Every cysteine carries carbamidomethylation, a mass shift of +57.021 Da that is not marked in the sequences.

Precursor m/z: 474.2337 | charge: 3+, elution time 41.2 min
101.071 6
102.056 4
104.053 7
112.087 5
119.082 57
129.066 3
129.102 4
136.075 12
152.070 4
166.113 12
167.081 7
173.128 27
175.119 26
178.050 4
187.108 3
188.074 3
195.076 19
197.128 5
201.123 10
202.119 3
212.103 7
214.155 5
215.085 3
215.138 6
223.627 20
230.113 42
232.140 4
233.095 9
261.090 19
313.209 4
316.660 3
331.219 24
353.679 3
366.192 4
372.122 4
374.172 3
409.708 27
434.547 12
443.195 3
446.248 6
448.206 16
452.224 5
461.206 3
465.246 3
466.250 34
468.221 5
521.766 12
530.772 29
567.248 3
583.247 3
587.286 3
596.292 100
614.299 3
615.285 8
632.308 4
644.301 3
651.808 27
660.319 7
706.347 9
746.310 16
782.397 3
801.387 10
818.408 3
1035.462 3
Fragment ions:
y(10)²⁺: 596.29
b(2): 230.11
y(8)²⁺: 466.25
y(9)²⁺: 530.77
y(7)²⁺: 409.71
y(11)-NH3²⁺: 651.81
IS-CO internal: 173.13
y(1): 175.12
y(2): 331.22
y(3)²⁺: 223.63
ME internal: 261.09
y(2)²⁺: 166.11
y(9)-H2O²⁺: 521.77
IS internal: 201.12
y(7)-NH3: 801.39
ME-CO internal: 233.10
y(5)-NH3: 615.29
imm. M: 104.05
y(11)²⁺: 660.32
b(2)-H2O: 212.10
imm. Q: 101.07
y(3): 446.25
imm. R-NH3: 112.09
y(2)-H2O: 313.21
imm. E: 102.06
y(6)²⁺: 366.19
y(5): 632.31
y(10)-H2O²⁺: 587.29
a(2): 202.12
SV internal: 187.11
y(5)²⁺: 316.66
MEI internal: 374.17
y(5)-H2O: 614.30
y(7): 818.41
MEIS internal: 461.21
What it could be:
1. TQMEISVADDRR (99%)
Modifications: none
Molecular formula: C56H97N19O22S
Calculated mass: 1419.6776 Da
Mass error: +1.2 ppm
Cleavages seen: 10 of 11
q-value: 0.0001
Precursor neutral mass: 1419.679 Da
Residues whose order the peaks leave open: A8-D9

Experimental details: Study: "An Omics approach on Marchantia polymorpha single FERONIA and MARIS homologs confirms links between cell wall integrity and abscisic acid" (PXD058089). Sampled organism(s): Marchantia polymorpha. Sample conditions: run type: fraction series; material: thallus with rhizoids; pooled conditions: Tak-1, Tak-2, Mpfer-1, Mpmri-1; extract: strong cation exchange fractionation; fraction: SCX fraction 7. The proteins had been digested by trypsin. Spectra were recorded on Q Exactive Plus using HCD fragmentation.